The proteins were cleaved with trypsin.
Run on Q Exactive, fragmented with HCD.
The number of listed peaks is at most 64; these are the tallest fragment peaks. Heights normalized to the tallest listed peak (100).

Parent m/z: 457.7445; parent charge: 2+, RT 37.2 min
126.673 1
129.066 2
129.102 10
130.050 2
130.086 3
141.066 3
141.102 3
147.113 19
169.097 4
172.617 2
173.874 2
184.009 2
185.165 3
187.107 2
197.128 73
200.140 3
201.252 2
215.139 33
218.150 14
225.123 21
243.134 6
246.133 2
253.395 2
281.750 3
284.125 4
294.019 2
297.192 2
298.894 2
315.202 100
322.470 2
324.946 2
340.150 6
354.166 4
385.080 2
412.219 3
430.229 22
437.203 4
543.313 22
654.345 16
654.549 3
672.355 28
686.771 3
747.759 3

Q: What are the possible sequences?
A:
- ELELDPAK | confident

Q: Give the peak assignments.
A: 147.113 y1 | 218.150 y2 | 315.202 y3 | 430.229 y4 | 543.313 y5 | 672.355 y6 | 243.134 b2 | 129.102 y1-H2O | 130.086 y1-NH3 | 200.140 y2-H2O | 297.192 y3-H2O | 412.219 y4-H2O | 654.345 y6-H2O | 225.123 b2-H2O | 354.166 b3-H2O | 215.139 a2 | 141.102 internal PA-CO | 169.097 internal PA | 284.125 internal DPA

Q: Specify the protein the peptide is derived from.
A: Acetyl-CoA acetyltransferase (THSYN_06770, A0A2K8U520), residues 330 to 337.

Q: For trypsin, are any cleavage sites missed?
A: It has none.

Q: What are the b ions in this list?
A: b2.